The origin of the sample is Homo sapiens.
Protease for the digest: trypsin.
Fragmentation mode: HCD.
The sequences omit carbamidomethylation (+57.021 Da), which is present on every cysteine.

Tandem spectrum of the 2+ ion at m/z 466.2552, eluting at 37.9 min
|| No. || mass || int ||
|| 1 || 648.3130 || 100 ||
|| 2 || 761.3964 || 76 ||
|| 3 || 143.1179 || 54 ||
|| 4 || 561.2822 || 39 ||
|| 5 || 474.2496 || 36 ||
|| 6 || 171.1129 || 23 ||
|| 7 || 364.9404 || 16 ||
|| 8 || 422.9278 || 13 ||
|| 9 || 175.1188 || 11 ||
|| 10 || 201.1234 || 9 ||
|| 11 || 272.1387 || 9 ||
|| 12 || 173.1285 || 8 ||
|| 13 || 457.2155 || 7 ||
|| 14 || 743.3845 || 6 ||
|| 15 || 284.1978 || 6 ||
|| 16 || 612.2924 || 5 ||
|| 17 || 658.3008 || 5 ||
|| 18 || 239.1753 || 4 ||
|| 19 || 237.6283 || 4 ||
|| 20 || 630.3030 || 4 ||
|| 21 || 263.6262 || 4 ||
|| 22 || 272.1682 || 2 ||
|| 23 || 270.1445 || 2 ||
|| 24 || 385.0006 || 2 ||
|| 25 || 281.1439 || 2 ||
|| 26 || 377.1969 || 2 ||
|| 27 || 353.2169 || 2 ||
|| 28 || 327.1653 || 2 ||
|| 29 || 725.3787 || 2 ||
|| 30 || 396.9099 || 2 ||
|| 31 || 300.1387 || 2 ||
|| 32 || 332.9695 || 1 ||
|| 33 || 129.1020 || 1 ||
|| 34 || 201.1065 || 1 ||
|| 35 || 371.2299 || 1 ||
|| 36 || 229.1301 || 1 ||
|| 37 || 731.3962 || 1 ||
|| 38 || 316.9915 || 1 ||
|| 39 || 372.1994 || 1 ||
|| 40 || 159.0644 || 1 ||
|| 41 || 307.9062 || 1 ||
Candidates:
1) GILSSPMAR - 0.99
PTMs: none | Molecular formula: C39H70N12O12S | Error: +0.2 ppm | Bond coverage: 6 of 8 | Protein match: HEAT repeat-containing protein 5A (HEATR5A, Q86XA9) | Position in protein: 1782-1790 | Taxon: Homo sapiens | Observed mass: 930.496 Da | Residues whose order the peaks leave open: G1-I2, M7-A8
Fragment annotation:
mz,ion
175.1188,y1
377.1969,y3
474.2496,y4
237.6283,y4^2
561.2822,y5
281.1439,y5^2
648.3130,y6
761.3964,y7
171.1129,b2
284.1978,b3
371.2299,b4
229.1301,y2-NH3
272.1387,y5-H2O^2
630.3030,y6-H2O
743.3845,y7-H2O
372.1994,y7-H2O^2
353.2169,b4-H2O
143.1179,a2
173.1285,internal LS-CO
201.1234,internal LS
300.1387,internal PMA